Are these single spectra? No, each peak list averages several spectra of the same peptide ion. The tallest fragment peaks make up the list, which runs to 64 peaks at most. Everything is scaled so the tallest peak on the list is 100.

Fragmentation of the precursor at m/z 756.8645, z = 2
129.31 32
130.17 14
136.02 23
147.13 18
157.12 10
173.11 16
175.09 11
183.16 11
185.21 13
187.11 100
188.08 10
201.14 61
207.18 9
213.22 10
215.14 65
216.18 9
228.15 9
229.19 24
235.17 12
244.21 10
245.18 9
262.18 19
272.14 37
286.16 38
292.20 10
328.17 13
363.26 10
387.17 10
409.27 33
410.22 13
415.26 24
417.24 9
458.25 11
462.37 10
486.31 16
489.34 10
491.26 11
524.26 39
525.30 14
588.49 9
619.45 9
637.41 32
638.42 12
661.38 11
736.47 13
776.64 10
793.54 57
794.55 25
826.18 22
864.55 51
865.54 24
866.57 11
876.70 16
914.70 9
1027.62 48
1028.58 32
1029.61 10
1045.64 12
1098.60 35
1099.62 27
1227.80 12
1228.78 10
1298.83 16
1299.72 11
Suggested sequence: DVAEAYAGVLDFDK
ID confidence: 99%
Elemental formula: C68H101N15O24
Calculated mass: 1511.7144 Da
Intensity explained: 61%
Bond coverage: 12 of 13
Fragment assignments: y_1 147.13, y_2 262.18, y_3 409.27, y_4 524.26, y_5 637.41, y_6 736.47, y_7 793.54, y_8 864.55, y_9 1027.62, y_10 1098.60, y_12 1298.83, b_2 215.14, b_3 286.16, b_4 415.26, b_5 486.31, y_2-H2O 244.21, a_2 187.11, a_4 387.17, a_5 458.25, Y immonium 136.02, y_4 iso1 525.30, y_5 iso1 638.42, y_7 iso1 794.55, y_8 iso1 865.54, y_9 iso1 1028.58, y_10 iso1 1099.62, y_12 iso1 1299.72

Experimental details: Sample from Zea mays. The experiment used HCD for fragmentation. Low-resolution MS/MS; allow 0.5 m/z on fragment masses.